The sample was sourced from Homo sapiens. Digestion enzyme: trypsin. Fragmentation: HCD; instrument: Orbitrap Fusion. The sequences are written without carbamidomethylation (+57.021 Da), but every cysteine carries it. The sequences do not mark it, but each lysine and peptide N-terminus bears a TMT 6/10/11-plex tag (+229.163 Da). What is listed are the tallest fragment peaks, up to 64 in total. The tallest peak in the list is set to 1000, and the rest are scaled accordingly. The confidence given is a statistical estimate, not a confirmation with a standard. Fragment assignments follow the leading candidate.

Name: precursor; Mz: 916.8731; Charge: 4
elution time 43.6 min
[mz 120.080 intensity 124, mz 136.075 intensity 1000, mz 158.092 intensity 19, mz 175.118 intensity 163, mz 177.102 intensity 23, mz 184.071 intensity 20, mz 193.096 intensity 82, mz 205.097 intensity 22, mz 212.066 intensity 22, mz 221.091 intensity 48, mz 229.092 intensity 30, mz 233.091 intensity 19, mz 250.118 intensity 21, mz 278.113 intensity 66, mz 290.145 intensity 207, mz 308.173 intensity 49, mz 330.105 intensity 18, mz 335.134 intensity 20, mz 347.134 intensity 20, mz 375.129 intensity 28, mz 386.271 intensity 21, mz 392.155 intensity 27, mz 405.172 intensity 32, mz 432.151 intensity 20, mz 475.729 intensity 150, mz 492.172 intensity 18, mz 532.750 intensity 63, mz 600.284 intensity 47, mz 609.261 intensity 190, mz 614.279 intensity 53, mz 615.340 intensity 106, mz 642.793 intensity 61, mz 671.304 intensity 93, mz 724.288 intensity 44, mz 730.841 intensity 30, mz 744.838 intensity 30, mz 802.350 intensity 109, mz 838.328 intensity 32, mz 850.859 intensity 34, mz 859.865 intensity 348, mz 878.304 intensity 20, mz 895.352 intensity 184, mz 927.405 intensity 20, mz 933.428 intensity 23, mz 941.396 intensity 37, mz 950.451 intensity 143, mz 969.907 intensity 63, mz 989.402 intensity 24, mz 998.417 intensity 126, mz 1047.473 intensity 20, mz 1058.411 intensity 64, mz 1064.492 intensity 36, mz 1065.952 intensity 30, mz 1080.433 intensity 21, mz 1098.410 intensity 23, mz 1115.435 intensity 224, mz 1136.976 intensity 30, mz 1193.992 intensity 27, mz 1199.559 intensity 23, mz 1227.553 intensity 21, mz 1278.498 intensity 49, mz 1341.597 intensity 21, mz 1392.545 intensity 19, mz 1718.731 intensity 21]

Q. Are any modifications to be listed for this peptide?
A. Nope.

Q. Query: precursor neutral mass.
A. Taking the proton mass 1.00728 off the m/z and then multiplying by 4 gives 3663.463 Da.

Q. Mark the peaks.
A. 120.080 -> imm(F) | 136.075 -> imm(Y) | 158.092 -> y1-NH3 | 175.118 -> y1 | 177.102 -> int(GF-CO) | 193.096 -> int(GY-CO) | 205.097 -> int(GF) | 221.091 -> int(GY) | 229.092 -> int(NN) | 250.118 -> int(YN-CO) | 278.113 -> int(YN) | 290.145 -> y2 | 308.173 -> b4++ | 335.134 -> int(GYN) | 386.271 -> b1 | 392.155 -> int(YNN) | 405.172 -> y3 | 475.729 -> b7++ | 532.750 -> b9++ | 609.261 -> y5 | 614.279 -> b10++ | 615.340 -> b4 | 642.793 -> b11++ | 671.304 -> b12++ | 724.288 -> y6 | 744.838 -> b13++ | 802.350 -> b14++ | 838.328 -> y7 | 850.859 -> b15-H2O++ | 859.865 -> b15++ | 895.352 -> y8 | 933.428 -> b7-NH3 | 941.396 -> b16++ | 950.451 -> b7 | 969.907 -> b17++ | 989.402 -> b18-H2O++ | 998.417 -> b18++ | 1047.473 -> b9-NH3 | 1058.411 -> y9 | 1064.492 -> b9 | 1098.410 -> y10-NH3 | 1115.435 -> y10 | 1136.976 -> b20++ | 1193.992 -> b21++ | 1199.559 -> a10 | 1227.553 -> b10 | 1278.498 -> y11 | 1341.597 -> b12 | 1392.545 -> y12 | 1718.731 -> b15

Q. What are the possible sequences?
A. {"RGGDGYDGGYGGFDDYGGYNNYGYGNDGFDDR": "very strong"}

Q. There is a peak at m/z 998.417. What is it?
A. At m/z 998.417: b18++, corresponding to the first 18 residues (RGGDGYDGGYGGFDDYGG), charge 2+.

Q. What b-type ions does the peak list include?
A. b1, b4, b7, b9, b10, b11, b12, b13, b14, b15, b16, b17, b18, b20 and b21.

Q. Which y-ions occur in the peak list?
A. y1, y2, y3, y5, y6, y7, y8, y9, y10, y11 and y12.

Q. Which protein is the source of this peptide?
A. Heterogeneous nuclear ribonucleoprotein H3 (HNRNPH3, P31942), residues 138 to 169.